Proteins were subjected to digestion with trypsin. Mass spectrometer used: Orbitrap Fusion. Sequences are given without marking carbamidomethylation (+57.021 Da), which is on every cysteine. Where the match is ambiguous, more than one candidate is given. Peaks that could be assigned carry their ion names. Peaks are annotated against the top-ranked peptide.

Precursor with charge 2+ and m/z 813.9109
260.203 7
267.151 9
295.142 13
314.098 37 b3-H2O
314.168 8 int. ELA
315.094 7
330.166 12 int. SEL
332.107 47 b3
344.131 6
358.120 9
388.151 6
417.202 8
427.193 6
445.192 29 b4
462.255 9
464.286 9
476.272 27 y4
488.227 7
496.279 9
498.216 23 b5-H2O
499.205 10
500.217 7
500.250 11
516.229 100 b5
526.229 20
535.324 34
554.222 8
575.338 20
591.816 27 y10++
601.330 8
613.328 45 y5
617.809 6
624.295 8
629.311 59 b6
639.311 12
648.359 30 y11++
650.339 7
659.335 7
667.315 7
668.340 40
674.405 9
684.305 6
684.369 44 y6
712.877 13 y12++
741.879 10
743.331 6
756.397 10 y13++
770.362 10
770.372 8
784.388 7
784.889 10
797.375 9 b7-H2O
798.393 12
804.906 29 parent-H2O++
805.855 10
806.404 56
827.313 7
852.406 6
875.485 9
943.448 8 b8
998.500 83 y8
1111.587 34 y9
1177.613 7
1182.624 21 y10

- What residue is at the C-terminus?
  Lysine (K).

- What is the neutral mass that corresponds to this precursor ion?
  Computed: 1625.807 Da. Method: (m/z − 1.00728) × 2.

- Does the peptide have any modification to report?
  No, none to report.

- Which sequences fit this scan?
  #1 DSELALWQAHTVEK (confidence 0.99)

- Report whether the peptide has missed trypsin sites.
  Count: 0.